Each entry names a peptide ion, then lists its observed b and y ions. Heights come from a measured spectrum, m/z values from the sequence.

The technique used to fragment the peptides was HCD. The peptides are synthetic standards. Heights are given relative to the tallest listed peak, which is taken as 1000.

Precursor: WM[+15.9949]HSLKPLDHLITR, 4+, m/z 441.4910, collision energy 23
175.119 → 42 "y1"
251.671 → 144 "y4^2"
276.167 → 197 "y2"
320.200 → 160 "y5^2"
322.191 → 222 "y8^3"
334.122 → 60 "b2"
364.889 → 23 "y9^3"
377.714 → 32 "y6^2"
389.251 → 716 "y3"
400.200 → 130 "b6^2"
402.584 → 12 "y10^3"
431.594 → 73 "y11^3"
434.256 → 49 "y7^2"
458.904 → 146 "b11^3"
471.181 → 30 "b3"
477.281 → 413 "y12^3"
482.782 → 1000 "y8^2"
496.599 → 18 "b12^3"
502.335 → 341 "y4"
526.292 → 656 "y13^3"
530.282 → 15 "b13^3"
546.830 → 70 "y9^2"
558.213 → 38 "b4"
562.781 → 107 "b9^2"
603.372 → 18 "y10^2"
631.311 → 294 "b10^2"
639.394 → 36 "y5"
646.888 → 42 "y11^2"
671.297 → 71 "b5"
687.853 → 15 "b11^2"
754.421 → 46 "y6"
799.392 → 13 "b6"
867.505 → 12 "y7"
964.557 → 14 "y8"

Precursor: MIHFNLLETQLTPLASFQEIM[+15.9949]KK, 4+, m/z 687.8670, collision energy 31
147.113 → 57 "y1"
268.167 → 6 "y4^2"
275.208 → 45 "y2"
322.155 → 14 "b5^2"
378.697 → 43 "b6^2"
382.191 → 168 "b3"
396.718 → 11 "y6^2"
422.243 → 78 "y3"
435.239 → 35 "b7^2"
436.572 → 59 "y11^3"
470.252 → 48 "y7^2"
470.255 → 48 "y12^3"
499.760 → 51 "b8^2"
513.768 → 39 "y8^2"
529.259 → 84 "b4"
535.327 → 55 "y4"
549.287 → 130 "y9^2"
550.284 → 96 "b9^2"
605.829 → 122 "y10^2"
614.313 → 13 "b10^2"
643.302 → 256 "b5"
654.355 → 1000 "y11^2"
664.370 → 95 "y5"
670.855 → 14 "b11^2"
704.879 → 485 "y12^2"
756.386 → 761 "b6"
761.421 → 293 "y13^2"
792.428 → 97 "y6"
825.450 → 53 "y14^2"
826.447 → 17 "b14^2"
869.470 → 251 "b7"
875.974 → 97 "y15^2"
939.497 → 89 "y7"
940.495 → 91 "y16^2"
998.513 → 216 "b8"
1026.529 → 178 "y8"
1097.566 → 197 "y9"
1099.560 → 85 "b9"
1210.650 → 72 "y10"
1227.619 → 40 "b10"
1307.703 → 306 "y11"
1408.750 → 42 "y12"
1521.834 → 16 "y13"

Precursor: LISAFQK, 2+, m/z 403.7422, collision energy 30
147.113 → 515 "y1"
227.175 → 160 "b2"
275.171 → 141 "y2"
422.240 → 150 "y3"
493.277 → 68 "y4"
580.309 → 1000 "y5"
693.393 → 192 "y6"

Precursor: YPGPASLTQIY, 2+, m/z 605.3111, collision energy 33
182.081 → 1000 "y1"
295.165 → 241 "y2"
318.145 → 144 "b3"
686.351 → 169 "b7"
787.398 → 94 "b8"
915.457 → 631 "b9"
1028.541 → 111 "b10"

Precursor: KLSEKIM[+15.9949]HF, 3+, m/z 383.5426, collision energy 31
166.086 → 622 "y1"
242.186 → 70 "b2"
303.145 → 1000 "y2"
346.183 → 102 "y5^2"
450.181 → 368 "y3"
454.221 → 315 "y7^2"
458.261 → 195 "b4"
510.763 → 185 "y8^2"
563.265 → 230 "y4"
586.356 → 70 "b5"
691.360 → 247 "y5"
820.402 → 63 "y6"
907.434 → 121 "y7"

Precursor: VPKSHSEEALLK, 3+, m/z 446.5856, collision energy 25
147.113 → 44 "y1"
197.128 → 24 "b2"
260.197 → 21 "y2"
275.161 → 18 "b5^2"
318.677 → 10 "b6^2"
373.281 → 3 "y3"
383.198 → 4 "b7^2"
395.221 → 16 "y7^2"
444.318 → 12 "y4"
447.719 → 4 "b8^2"
463.751 → 14 "y8^2"
483.238 → 32 "b9^2"
507.267 → 47 "y9^2"
539.780 → 60 "b10^2"
549.314 → 13 "b5"
571.314 → 174 "y10^2"
573.361 → 26 "y5"
596.322 → 21 "b11^2"
619.841 → 1000 "y11^2"
702.403 → 19 "y6"
789.435 → 38 "y7"
926.494 → 14 "y8"
965.469 → 6 "b9"
1013.526 → 57 "y9"
1078.553 → 6 "b10"